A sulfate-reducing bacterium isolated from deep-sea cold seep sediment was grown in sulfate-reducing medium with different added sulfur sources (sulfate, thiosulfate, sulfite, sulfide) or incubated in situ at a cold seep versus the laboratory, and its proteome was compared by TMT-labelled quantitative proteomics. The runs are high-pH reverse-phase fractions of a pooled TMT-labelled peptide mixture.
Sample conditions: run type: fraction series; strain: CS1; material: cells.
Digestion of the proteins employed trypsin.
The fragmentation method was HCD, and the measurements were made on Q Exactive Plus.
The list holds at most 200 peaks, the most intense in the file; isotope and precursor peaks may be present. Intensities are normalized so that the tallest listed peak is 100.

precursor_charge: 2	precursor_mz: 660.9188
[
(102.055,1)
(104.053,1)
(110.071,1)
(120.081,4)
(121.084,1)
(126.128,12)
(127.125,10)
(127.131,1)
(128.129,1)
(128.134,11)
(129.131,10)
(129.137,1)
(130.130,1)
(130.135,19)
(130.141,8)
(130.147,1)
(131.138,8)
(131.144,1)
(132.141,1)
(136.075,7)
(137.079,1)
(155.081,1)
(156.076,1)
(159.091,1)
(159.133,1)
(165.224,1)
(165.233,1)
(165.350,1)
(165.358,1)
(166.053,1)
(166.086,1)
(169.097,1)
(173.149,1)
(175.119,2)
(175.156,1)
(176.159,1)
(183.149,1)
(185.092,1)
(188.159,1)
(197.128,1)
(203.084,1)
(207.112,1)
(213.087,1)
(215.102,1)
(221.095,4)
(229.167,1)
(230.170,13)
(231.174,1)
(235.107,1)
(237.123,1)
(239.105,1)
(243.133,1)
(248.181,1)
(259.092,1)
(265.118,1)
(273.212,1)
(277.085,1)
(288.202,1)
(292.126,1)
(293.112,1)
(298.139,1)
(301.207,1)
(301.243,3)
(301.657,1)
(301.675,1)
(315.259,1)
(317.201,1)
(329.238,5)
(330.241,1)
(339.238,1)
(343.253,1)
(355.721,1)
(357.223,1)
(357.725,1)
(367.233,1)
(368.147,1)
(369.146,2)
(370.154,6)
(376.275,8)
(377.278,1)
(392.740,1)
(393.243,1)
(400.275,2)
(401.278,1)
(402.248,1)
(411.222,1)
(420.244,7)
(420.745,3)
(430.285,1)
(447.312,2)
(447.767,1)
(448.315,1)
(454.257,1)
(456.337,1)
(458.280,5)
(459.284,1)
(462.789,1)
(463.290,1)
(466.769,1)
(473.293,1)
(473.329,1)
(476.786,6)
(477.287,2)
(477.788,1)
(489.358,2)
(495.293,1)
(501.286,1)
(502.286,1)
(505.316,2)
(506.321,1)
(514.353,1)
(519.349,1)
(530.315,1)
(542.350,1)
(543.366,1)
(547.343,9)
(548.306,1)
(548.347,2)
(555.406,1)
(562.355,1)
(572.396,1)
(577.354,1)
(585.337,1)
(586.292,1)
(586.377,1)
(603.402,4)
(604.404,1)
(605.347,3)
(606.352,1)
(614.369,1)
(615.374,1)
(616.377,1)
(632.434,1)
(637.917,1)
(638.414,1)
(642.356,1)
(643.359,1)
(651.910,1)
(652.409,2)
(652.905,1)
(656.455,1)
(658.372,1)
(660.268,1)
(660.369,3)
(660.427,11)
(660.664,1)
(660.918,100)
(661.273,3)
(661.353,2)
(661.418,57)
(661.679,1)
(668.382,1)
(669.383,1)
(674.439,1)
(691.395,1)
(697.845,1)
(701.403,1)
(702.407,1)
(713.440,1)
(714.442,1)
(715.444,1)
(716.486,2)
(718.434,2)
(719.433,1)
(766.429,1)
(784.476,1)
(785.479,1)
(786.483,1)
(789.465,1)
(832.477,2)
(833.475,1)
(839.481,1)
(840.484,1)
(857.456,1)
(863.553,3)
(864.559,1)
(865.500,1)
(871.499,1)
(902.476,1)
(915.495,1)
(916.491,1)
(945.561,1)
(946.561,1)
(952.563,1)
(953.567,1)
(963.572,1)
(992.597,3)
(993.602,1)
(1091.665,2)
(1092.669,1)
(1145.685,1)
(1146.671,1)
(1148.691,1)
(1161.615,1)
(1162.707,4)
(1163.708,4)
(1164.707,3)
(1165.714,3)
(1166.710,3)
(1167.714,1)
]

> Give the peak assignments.
102.055 imm(E)
120.081 imm(F)
121.084 imm(F) iso1
126.128 reporter ion
127.125 reporter ion
127.131 reporter ion
128.129 reporter ion
128.134 reporter ion
129.131 reporter ion
129.137 reporter ion
130.130 reporter ion
130.135 reporter ion
130.141 reporter ion
130.147 reporter ion
131.138 reporter ion
131.144 reporter ion
132.141 reporter ion iso1
230.170 intact tag
231.174 intact tag iso1
301.243 a1+
329.238 b1+
330.241 b1+ iso1
376.275 y1+
377.278 y1+ iso1
430.285 a2+
458.280 b2+
459.284 b2+ iso1
489.358 y2+
577.354 a3+
586.377 y3-NH3+
603.402 y3+
604.404 y3+ iso1
605.347 b3+
606.352 b3+ iso1
651.910 precursor-H2O++
652.409 precursor-NH3++
652.905 precursor-NH3++ iso1
660.918 precursor++
661.418 precursor++ iso1
716.486 y4+
718.434 b4+
719.433 b4+ iso1
832.477 b5+
833.475 b5+ iso1
863.553 y5+
864.559 y5+ iso1
945.561 b6+
946.561 b6+ iso1
992.597 y6+
993.602 y6+ iso1

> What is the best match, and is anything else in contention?
1. [+229.1629]-VEFINLK[+229.1629] [99%]

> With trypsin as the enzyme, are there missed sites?
It has none.

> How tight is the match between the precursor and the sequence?
Calculated m/z 660.9182 implies an error of +0.9 ppm.

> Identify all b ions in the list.
b1, b2, b3, b4, b5 and b6.